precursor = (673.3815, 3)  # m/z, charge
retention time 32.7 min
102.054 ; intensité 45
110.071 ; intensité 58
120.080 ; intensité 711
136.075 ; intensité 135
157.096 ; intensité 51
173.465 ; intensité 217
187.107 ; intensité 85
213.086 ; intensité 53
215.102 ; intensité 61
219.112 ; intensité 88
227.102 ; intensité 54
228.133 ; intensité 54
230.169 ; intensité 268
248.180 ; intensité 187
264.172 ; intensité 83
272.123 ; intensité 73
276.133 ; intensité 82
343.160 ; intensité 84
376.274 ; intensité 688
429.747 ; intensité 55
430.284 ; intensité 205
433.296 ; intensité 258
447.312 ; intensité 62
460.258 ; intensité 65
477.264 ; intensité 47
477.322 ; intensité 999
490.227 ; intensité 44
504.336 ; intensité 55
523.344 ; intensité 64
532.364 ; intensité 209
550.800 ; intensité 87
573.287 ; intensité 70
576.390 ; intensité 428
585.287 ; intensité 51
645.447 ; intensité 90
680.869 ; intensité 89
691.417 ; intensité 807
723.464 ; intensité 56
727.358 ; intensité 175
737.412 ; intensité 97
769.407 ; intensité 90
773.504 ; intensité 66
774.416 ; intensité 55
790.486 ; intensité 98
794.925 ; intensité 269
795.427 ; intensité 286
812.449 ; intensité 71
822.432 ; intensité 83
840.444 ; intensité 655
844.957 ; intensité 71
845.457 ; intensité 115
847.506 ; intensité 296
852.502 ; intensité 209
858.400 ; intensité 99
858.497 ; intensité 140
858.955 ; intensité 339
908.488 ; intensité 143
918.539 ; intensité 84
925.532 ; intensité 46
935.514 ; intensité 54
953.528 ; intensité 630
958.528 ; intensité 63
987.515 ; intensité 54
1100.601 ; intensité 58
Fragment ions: E immonium (102.054) | F immonium (120.080) | int GV (157.096) | int VD-CO (187.107) | int VD (215.102) | int FA (219.112) | int AGV (228.133) | tag ion (230.169) | int GVD (272.123) | int FAG (276.133) | int AGVD (343.160) | y(1) (376.274) | y(2) (477.322) | y(3) (576.390) | int PGISET (585.287) | y(4) (691.417) | b(8) (769.407) | y(5) (790.486) | a(9) (812.449) | b(9)-H2O (822.432) | b(9) (840.444) | y(6) (847.506) | y(7) (918.539) | a(10) (925.532) | b(10)-H2O (935.514) | b(10) (953.528) | b(11) (1100.601)
Interpretation: LPGISETAAIFAGVDVTK[+229.1629]
Estimated probability: 99%
Chemical formula: C89[13C]4H153N20[15N]O28
Calculated mass: 2017.1298 Da
Cleavages seen: 10 of 17
Organism: Chaetomium thermophilum

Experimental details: Derived from Thermochaetoides thermophila. Sample conditions: strain: CGMCC 3.17990; material: mycelium; medium: CCM medium; time: 3 days growth; temperature: 30, 50 and 55 °C mixed in one TMT set; fraction: 7. Digestion of the proteins employed trypsin. Recorded with HCD fragmentation (instrument: Q Exactive Plus).